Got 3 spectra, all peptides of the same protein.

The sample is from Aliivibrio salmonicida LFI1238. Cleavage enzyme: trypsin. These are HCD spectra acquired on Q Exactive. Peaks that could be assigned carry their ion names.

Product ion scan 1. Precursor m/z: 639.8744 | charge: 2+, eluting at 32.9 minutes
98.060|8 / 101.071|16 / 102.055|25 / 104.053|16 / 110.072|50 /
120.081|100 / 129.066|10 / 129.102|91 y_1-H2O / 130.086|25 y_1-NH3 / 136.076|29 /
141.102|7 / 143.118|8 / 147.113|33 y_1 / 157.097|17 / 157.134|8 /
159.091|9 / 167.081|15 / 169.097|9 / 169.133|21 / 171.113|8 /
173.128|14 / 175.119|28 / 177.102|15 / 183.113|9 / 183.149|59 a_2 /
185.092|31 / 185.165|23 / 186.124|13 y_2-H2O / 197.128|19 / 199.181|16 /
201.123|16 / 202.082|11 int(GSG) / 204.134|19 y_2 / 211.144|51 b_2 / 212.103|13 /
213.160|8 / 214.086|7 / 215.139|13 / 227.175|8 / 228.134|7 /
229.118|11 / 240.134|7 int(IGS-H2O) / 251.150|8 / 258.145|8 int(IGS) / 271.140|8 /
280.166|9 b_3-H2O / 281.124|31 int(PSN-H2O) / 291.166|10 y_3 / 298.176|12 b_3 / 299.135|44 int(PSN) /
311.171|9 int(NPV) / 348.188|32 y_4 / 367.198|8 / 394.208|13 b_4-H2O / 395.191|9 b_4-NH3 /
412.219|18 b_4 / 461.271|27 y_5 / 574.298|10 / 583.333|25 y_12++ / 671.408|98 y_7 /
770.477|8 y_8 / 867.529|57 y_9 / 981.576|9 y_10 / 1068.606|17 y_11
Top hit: LPSNPVPIIGSGK (prob. 99%)

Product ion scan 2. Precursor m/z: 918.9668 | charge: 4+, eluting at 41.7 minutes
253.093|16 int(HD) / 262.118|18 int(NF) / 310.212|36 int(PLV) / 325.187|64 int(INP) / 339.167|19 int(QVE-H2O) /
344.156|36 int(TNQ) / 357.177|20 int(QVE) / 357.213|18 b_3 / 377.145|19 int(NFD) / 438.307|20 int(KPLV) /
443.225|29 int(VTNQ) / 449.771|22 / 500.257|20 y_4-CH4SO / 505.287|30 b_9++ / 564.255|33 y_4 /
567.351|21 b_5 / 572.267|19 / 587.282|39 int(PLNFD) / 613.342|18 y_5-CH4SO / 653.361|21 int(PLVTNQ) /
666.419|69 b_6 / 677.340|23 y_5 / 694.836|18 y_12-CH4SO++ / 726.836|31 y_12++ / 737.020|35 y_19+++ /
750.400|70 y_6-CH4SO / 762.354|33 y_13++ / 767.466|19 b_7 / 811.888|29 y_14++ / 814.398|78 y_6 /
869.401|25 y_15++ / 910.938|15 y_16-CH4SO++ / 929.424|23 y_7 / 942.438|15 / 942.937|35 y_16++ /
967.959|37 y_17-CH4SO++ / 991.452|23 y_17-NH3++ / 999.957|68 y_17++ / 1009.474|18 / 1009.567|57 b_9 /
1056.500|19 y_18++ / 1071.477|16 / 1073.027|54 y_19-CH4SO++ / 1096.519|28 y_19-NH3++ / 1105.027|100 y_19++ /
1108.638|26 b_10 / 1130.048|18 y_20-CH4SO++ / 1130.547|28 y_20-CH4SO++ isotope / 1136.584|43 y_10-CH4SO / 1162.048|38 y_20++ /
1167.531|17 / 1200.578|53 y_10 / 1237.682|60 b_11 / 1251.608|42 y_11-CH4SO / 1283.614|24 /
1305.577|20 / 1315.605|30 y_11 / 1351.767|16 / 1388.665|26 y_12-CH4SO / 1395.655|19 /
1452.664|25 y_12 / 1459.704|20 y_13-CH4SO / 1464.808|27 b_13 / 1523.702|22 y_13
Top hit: LDKPLVTNQVEINPLNFDVAHDGTLDHLQM[+15.9949]NR (prob. 99%)

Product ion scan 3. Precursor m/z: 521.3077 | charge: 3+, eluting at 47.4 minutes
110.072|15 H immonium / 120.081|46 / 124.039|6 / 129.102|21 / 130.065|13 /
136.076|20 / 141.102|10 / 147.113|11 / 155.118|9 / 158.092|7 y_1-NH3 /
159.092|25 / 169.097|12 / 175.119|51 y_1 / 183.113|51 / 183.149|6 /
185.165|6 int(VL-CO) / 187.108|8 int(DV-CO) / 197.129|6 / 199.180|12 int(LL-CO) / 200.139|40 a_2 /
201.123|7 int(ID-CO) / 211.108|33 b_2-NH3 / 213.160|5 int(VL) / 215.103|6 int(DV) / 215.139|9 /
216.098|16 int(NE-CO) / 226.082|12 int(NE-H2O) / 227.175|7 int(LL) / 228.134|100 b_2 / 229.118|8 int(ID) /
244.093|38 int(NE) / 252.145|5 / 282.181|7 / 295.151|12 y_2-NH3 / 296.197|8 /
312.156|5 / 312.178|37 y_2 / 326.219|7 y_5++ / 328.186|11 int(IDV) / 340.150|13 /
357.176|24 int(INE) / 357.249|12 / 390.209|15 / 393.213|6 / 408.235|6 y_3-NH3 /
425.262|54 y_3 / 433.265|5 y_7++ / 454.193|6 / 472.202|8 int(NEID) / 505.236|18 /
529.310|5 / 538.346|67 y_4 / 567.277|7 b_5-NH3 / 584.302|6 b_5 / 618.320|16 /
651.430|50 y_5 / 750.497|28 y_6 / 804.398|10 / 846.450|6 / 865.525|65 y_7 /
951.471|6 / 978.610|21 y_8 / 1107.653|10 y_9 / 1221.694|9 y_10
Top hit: LNINEIDVLLIHR (prob. 99%)

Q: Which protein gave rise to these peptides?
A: Aldo/keto reductase (VSAL_II0467, B6ER90).

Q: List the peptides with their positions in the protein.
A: LNINEIDVLLIHR (118-130), LDKPLVTNQVEINPLNFDVAHDGTLDHLQMNR (173-204), LPSNPVPIIGSGK (256-268).

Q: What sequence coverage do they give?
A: covered=58; length=301 residues; coverage=19%